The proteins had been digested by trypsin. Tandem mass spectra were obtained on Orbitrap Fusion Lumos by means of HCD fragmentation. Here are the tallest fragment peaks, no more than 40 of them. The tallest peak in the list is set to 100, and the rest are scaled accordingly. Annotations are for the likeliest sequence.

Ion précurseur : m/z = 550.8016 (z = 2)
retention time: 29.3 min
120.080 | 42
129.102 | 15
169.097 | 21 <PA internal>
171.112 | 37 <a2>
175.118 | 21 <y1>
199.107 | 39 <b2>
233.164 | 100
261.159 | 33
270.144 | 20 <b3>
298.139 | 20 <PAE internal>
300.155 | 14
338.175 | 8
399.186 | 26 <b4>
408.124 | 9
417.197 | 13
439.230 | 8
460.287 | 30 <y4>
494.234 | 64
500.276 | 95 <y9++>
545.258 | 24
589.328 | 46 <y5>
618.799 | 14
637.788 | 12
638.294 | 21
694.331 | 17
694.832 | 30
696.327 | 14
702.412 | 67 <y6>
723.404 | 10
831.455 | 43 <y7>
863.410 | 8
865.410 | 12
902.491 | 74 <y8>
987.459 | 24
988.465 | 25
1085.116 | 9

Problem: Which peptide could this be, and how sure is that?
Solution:
1. TPAEIETLAR (confidence 99%)

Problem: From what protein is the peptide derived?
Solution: Glycerol kinase (glpK, A0R726), residues 326 to 335.

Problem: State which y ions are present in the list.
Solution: y1, y4, y5, y6, y7, y8 and y9.

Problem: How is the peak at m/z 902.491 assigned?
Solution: m/z 902.491 represents y8, namely the last 8 residues (AEIETLAR), charge 1+.